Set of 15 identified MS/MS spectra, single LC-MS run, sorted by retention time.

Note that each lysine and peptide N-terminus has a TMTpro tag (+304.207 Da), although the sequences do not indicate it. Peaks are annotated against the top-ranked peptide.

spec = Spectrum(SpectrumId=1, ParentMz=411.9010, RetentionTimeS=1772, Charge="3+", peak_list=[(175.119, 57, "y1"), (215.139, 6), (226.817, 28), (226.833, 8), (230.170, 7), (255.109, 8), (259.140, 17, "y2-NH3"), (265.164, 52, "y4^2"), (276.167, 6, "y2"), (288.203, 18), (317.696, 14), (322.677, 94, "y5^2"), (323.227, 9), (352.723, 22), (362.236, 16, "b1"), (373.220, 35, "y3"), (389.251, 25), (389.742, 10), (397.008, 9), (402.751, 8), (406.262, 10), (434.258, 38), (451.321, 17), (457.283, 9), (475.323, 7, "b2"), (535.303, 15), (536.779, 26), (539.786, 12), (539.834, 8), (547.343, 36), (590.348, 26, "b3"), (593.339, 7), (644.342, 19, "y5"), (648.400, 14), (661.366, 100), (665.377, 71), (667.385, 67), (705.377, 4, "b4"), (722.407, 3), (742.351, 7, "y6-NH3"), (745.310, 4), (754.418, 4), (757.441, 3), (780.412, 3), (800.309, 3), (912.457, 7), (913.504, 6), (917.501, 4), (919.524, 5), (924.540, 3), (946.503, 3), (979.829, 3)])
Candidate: GLDDRPTR, 99%

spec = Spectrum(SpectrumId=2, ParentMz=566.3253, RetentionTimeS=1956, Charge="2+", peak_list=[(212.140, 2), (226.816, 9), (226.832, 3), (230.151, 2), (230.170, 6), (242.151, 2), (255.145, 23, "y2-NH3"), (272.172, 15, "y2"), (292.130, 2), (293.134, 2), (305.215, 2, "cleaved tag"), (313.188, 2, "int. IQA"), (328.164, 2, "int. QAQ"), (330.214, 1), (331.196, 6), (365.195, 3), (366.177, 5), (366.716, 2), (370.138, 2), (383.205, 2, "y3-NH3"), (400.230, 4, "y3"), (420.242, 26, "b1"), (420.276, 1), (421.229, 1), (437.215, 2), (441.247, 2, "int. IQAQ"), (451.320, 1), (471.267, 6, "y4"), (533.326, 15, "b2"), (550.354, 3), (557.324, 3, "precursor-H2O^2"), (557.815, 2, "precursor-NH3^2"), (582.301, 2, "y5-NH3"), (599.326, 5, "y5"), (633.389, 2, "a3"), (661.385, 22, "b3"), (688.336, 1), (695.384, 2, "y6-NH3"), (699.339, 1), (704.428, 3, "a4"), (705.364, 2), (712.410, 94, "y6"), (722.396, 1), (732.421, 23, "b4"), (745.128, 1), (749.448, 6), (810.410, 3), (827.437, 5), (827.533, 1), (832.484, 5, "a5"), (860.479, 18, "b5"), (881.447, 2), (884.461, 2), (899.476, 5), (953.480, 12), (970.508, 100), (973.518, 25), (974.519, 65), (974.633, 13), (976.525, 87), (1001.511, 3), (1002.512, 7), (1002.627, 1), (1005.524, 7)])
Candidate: DIQAQPR, 99%

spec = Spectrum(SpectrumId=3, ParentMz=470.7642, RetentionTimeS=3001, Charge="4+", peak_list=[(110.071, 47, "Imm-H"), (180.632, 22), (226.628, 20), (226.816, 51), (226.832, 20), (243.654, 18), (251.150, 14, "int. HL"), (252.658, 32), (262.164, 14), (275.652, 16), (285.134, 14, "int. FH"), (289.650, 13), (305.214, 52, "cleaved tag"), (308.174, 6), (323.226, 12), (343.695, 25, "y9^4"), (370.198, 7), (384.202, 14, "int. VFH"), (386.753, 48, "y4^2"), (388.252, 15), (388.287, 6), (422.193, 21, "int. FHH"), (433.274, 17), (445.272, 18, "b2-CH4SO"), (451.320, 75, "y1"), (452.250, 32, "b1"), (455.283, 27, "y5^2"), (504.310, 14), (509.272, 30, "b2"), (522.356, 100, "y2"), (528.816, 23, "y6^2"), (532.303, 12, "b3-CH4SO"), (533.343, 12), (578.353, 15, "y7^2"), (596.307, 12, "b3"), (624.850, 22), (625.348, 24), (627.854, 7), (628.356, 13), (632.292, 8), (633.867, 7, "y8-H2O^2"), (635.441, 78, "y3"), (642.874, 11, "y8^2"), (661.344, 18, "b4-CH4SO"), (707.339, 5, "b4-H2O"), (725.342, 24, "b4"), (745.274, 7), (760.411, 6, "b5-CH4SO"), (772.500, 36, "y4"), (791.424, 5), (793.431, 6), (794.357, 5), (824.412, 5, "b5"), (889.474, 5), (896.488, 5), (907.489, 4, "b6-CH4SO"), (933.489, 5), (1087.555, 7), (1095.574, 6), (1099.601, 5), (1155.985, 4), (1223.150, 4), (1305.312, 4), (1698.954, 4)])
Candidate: M[Oxidation]GSEVFHHLAK, 99%

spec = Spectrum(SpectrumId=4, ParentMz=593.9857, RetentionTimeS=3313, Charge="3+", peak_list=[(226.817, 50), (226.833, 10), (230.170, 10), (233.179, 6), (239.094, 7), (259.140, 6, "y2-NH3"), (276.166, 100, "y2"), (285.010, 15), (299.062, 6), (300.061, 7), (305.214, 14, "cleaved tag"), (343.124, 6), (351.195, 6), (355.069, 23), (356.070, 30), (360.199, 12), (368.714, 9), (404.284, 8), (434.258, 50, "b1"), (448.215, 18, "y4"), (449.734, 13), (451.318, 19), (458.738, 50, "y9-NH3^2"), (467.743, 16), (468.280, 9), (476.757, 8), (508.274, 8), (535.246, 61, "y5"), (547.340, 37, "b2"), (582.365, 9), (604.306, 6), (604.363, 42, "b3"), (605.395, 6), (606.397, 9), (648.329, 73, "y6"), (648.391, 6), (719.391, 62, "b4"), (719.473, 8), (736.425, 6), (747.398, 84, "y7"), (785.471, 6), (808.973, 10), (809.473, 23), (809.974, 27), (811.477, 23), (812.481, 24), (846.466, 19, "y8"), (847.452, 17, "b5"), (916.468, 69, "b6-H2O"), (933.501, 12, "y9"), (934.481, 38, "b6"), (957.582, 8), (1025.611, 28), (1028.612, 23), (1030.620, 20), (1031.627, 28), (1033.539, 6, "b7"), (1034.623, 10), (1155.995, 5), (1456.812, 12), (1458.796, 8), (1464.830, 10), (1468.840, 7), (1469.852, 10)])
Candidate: ELGDQSVVISGDTR, 99%

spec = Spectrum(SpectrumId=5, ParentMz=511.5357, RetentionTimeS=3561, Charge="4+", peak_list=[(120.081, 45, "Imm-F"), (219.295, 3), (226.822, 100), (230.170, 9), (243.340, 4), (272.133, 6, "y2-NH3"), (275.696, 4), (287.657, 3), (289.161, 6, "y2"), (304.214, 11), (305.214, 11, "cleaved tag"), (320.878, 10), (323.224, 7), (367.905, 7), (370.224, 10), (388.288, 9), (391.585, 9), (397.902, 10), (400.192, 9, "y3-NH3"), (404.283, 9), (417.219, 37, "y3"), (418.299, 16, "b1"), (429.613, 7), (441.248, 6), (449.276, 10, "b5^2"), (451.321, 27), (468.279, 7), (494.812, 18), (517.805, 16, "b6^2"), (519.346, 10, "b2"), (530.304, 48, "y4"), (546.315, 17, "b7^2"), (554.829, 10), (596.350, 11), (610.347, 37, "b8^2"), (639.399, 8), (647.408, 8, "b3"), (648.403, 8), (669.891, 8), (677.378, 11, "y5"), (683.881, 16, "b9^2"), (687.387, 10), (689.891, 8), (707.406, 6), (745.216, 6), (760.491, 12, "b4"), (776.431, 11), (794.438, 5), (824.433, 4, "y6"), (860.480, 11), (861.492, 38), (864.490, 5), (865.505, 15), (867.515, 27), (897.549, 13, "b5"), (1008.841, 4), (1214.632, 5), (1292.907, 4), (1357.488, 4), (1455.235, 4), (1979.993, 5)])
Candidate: ITQLHHGQFFLQNR, 99%

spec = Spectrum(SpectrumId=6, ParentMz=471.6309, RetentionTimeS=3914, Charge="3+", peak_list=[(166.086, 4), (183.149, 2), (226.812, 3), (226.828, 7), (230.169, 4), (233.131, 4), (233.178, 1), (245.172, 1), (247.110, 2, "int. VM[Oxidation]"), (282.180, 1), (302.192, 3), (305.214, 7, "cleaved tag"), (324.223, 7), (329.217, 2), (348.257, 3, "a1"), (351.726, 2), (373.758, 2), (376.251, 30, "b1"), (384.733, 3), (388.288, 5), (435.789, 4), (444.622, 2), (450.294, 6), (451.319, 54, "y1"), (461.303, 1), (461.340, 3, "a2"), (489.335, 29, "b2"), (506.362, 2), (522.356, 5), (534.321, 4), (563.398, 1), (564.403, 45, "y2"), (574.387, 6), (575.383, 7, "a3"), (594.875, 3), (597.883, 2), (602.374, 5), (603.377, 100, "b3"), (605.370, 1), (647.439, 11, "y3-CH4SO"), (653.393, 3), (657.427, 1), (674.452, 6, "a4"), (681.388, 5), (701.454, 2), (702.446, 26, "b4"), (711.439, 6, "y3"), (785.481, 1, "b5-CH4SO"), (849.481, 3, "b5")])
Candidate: ALNVM[Oxidation]LK, 99%

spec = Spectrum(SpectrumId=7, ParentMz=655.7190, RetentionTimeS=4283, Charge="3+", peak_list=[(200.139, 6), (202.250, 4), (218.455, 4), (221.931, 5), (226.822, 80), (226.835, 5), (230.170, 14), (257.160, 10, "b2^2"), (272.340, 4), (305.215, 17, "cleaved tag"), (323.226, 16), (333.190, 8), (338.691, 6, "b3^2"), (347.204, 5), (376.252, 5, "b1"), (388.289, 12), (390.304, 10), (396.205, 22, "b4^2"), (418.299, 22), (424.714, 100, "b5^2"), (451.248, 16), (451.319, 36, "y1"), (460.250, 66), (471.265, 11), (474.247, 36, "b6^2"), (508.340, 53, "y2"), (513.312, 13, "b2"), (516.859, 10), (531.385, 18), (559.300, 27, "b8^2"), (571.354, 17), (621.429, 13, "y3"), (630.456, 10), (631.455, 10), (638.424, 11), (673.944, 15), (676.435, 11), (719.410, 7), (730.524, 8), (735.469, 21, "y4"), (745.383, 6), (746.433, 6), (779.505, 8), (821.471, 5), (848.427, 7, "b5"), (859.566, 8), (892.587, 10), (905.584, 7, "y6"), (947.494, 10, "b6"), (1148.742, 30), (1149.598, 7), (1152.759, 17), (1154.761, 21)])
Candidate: AHYDGVLGINIGK, 99%

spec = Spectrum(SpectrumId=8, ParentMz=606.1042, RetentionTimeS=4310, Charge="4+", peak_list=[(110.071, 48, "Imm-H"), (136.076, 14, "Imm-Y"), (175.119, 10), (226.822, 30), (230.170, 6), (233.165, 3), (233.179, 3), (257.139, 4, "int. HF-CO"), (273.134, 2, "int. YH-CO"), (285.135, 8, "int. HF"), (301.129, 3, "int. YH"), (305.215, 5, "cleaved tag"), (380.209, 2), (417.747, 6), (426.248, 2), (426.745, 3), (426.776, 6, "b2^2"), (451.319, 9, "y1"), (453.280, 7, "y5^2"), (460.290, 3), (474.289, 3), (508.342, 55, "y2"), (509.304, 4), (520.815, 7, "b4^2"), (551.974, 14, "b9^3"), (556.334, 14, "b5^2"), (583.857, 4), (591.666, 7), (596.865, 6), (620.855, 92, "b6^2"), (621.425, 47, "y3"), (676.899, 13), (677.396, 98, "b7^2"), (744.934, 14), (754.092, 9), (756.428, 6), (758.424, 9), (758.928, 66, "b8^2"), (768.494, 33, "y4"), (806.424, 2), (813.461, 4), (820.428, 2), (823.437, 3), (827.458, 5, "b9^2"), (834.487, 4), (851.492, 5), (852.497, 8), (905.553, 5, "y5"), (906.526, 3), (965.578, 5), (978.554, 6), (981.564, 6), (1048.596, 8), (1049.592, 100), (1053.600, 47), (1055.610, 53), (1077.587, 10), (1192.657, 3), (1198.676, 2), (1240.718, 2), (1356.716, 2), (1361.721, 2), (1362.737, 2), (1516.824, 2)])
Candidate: KDSTAELYHFIGK, 99%

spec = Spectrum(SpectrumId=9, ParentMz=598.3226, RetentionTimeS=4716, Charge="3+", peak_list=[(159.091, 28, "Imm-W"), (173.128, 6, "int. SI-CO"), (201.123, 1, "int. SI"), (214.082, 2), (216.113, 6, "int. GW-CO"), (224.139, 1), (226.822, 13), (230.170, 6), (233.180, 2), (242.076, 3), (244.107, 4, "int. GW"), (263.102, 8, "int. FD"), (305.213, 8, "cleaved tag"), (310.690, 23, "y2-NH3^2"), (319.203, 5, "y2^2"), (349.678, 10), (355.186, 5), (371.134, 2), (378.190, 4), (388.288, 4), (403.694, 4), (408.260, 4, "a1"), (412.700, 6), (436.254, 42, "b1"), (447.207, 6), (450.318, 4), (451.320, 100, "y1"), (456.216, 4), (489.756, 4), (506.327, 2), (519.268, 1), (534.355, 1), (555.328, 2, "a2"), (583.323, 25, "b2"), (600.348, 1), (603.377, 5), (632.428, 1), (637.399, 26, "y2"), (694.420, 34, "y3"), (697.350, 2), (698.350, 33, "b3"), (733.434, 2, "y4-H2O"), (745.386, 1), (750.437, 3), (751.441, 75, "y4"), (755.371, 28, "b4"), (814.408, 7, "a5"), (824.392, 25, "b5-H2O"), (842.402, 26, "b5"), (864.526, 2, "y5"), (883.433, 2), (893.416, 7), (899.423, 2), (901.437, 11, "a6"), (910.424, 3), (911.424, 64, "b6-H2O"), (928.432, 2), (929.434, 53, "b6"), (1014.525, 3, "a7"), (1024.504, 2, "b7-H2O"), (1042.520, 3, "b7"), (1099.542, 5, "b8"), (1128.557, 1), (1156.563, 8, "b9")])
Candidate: MFDGSSIGGWK, 99%

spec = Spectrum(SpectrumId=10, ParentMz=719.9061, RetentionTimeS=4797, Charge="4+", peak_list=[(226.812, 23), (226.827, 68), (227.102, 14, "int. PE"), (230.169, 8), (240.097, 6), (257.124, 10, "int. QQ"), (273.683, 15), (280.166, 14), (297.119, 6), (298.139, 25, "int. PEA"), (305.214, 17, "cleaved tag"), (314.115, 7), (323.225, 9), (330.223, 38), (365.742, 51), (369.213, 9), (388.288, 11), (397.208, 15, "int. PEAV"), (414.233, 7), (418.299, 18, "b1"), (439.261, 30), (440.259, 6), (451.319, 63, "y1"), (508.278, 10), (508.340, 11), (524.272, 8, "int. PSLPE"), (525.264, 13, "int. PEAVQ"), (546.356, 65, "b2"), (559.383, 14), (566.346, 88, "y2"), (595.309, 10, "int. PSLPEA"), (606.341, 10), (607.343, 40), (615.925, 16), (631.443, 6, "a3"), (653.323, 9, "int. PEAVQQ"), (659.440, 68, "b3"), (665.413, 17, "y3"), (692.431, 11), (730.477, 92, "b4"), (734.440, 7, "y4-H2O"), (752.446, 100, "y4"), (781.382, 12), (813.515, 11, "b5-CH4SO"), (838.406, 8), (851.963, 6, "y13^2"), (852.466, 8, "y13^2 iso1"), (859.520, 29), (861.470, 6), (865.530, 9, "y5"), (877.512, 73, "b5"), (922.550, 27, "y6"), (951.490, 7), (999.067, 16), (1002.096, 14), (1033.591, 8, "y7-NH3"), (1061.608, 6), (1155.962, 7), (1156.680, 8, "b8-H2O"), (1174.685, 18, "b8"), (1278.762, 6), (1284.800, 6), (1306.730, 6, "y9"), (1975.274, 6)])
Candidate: LQLAM[Oxidation]PSLPEAVQQQGISVDK, 99%

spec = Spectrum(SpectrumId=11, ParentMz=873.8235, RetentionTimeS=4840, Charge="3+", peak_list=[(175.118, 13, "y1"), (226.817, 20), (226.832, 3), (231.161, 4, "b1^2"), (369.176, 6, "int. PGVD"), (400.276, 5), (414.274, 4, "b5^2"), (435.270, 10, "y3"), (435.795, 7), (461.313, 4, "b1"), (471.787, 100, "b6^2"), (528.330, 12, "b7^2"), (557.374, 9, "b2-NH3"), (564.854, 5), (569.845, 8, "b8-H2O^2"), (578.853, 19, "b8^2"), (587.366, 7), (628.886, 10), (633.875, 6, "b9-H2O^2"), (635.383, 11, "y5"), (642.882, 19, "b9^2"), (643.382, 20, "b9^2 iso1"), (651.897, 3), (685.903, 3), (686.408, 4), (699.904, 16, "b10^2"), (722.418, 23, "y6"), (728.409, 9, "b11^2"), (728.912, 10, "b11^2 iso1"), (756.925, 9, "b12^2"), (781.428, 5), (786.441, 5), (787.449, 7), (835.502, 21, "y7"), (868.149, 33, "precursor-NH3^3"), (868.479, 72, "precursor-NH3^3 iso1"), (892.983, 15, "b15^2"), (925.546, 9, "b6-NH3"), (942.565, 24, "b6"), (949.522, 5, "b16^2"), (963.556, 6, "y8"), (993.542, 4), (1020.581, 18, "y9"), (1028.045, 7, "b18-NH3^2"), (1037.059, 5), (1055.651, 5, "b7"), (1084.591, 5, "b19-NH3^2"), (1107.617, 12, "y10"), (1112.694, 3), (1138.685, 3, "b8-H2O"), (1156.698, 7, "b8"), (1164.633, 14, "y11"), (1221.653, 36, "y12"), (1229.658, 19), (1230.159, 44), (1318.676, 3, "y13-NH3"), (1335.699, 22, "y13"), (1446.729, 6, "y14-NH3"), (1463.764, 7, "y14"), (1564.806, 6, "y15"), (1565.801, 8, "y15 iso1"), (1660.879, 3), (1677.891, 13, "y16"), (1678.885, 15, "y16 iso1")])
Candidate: RLPGVDITQNGGSGQLSSIFIR, 99%

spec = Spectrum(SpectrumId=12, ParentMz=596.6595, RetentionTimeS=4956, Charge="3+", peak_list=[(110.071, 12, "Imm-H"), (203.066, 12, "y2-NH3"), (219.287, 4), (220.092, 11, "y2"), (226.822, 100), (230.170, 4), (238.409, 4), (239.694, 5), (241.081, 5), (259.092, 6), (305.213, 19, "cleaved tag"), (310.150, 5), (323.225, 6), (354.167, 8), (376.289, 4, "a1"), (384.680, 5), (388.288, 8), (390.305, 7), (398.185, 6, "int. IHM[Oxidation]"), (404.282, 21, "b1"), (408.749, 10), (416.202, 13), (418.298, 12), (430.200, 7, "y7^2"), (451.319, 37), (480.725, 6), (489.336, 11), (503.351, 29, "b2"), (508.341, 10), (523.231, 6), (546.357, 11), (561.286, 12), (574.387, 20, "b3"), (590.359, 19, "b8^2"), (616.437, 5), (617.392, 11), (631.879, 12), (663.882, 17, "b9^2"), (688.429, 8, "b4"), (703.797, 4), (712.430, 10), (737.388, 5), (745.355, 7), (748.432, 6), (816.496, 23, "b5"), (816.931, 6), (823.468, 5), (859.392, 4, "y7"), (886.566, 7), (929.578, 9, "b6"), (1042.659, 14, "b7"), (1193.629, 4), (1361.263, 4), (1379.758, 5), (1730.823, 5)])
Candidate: VVANQIIHM[Oxidation]LESN, 99%

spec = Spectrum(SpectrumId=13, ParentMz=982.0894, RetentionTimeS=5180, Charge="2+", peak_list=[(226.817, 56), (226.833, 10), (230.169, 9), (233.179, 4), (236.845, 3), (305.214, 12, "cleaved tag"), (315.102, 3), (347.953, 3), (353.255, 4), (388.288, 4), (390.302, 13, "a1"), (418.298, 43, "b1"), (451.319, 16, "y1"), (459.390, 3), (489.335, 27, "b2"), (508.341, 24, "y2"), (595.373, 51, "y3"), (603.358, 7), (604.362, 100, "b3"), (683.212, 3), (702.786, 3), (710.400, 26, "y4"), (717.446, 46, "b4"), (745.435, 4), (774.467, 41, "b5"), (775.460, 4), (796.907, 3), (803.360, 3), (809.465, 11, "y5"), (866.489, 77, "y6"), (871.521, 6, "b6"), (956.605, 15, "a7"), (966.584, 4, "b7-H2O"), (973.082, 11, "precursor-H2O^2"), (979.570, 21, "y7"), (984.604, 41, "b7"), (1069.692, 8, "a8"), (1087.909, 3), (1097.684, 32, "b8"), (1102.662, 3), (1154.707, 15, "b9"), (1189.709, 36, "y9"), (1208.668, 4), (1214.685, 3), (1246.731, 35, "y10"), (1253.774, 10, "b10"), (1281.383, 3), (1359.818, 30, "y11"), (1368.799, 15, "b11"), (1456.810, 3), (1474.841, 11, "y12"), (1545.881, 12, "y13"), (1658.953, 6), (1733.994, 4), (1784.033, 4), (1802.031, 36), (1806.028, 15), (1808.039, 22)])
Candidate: LADLGPLIGVDSGK, 99%

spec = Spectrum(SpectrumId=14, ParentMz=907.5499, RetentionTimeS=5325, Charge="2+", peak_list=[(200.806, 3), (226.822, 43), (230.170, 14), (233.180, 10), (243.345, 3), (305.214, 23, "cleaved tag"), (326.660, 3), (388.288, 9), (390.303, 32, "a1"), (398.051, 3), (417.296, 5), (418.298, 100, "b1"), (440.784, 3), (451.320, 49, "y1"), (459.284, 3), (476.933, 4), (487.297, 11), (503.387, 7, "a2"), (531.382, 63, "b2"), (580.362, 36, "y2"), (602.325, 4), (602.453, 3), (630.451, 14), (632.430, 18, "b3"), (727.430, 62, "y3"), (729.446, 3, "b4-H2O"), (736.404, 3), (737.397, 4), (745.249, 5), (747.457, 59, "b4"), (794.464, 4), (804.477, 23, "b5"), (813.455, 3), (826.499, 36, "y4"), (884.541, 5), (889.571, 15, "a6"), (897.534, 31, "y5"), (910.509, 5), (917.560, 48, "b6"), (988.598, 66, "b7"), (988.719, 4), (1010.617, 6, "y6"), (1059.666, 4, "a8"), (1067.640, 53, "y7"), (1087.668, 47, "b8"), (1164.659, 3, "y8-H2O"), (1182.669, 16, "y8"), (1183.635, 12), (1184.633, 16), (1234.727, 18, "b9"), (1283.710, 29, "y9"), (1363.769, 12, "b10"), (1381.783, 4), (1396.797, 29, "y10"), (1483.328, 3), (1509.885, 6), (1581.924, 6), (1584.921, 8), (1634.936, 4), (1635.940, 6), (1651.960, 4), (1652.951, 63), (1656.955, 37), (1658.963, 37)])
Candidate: LITDGLAVFEK, 99%

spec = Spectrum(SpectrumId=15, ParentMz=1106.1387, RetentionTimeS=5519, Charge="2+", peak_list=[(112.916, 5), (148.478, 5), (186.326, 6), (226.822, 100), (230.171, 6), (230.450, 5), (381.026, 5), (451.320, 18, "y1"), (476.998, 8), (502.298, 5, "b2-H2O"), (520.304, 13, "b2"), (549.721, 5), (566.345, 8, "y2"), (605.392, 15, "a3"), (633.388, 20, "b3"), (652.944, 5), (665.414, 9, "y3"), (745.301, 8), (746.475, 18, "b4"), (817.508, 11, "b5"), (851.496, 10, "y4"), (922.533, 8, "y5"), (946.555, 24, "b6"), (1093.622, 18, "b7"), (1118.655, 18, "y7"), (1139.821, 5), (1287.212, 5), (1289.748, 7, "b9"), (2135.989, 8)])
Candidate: TNILAEFPVAWVDK, 99%

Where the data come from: The peptides come from proteins digested with trypsin. The peptides were measured on Orbitrap Fusion Lumos.